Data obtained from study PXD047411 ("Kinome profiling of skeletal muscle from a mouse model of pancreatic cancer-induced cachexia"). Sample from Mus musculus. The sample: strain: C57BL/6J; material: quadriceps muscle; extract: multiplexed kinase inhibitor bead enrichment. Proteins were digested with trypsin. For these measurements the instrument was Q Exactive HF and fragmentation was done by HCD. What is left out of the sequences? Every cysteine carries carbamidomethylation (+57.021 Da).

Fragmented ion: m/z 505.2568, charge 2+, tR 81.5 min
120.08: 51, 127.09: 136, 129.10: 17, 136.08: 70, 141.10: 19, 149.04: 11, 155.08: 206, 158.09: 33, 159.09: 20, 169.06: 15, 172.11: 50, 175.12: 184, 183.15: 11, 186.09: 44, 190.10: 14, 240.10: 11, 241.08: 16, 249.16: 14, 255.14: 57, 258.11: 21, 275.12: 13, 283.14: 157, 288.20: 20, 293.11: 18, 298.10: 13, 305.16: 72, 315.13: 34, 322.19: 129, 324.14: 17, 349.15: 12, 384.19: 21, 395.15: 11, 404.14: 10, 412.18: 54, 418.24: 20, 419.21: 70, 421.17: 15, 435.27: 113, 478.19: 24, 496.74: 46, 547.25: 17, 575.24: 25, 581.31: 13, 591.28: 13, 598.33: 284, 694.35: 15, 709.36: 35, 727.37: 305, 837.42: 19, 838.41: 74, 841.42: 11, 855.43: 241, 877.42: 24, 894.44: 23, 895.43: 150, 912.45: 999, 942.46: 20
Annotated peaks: 120.08: Imm-F, 127.09: a2, 136.08: Imm-Y, 155.08: b2, 158.09: y1-NH3, 175.12: y1, 186.09: int GQ, 240.10: int QE-H2O, 255.14: a3, 258.11: int QE, 283.14: b3, 293.11: int EY, 305.16: y2-NH3, 315.13: int GQE, 322.19: y2, 384.19: a4, 395.15: b4-NH3, 412.18: b4, 418.24: y3-NH3, 419.21: y6-H2O^2, 421.17: int QEY, 435.27: y3, 478.19: int GQEY, 496.74: parent-NH3^2, 547.25: a5, 575.24: b5, 581.31: y4-NH3, 598.33: y4, 709.36: y5-H2O, 727.37: y5, 837.42: y6-H2O, 838.41: y6-NH3, 855.43: y6, 894.44: y7-H2O, 895.43: y7-NH3, 912.45: y7
Possible identities:
1. PGQEYIFR | 99%
Mods: none
Monoisotopic mass: 1008.5029 Da
Bonds covered: 7 of 7
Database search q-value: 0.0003
Protein: Titin (Ttn, A2ASS6)
Position in protein: 20847-20854
Protein's organism: Mus musculus
Neutral mass: 1008.499 Da
Peptide ends: one end was not made by the enzyme
Order taken from the database: none